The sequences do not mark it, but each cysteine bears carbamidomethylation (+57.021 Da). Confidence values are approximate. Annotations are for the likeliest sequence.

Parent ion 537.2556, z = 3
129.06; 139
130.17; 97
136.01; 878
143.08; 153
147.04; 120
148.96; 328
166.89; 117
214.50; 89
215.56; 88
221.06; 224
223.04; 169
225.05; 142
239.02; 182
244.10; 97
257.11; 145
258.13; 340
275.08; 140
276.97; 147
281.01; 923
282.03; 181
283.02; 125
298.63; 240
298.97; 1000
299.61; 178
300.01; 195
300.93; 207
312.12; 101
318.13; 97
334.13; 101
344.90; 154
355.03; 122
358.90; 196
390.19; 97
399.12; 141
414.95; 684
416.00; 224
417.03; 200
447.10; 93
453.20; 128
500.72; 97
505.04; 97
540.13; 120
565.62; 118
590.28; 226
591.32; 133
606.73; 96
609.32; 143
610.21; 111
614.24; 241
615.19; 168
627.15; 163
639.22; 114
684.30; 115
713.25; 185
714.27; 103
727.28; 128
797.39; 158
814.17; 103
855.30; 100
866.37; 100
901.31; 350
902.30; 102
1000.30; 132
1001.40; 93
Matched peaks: 147.04 [y1 +K]; 275.08 [y2 +Q]; 390.19 [y3 +D]; 590.28 [y5 +SL]; 727.28 [y6 +H]; 901.31 [y8 +SS]; 1000.30 [y9 +V]; 500.72 [y9 2+]; 565.62 [y10 2+ +E]; 221.06 [b2 +YG]; 334.13 [b3 +I]; 257.11 [y2-H2O]; 258.13 [y2-NH3]; 136.01 [imm Y]; 902.30 [y8 M+1]; 1001.40 [y9 M+1]
Possible identities:
1. YGIM[Oxidation]EVSSHSLDQK, 0.99
Modified residues: oxidation on M4; Elemental formula: C68H108N18O25S; Theoretical neutral mass: 1608.7454 Da; Explained intensity: 26%; Bond coverage: 10 of 13; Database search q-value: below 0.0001; Source protein: UDP-N-acetylmuramoyl-L-alanyl-D-glutamate--2,6-diaminopimelate ligase (murE, Q10X66); Position in protein: 189-202; Species: Trichodesmium erythraeum; Neutral mass: 1608.745 Da; Order taken from the database: Y1-G2, S10-L11

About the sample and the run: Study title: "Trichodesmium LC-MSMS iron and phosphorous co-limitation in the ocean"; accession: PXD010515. Organism of origin: Trichodesmium erythraeum IMS101. Conditions of this sample: strain: IMS101. Cleaved with trypsin. The instrument used was Orbitrap Fusion. Expect fragment mass errors of up to 0.5 m/z.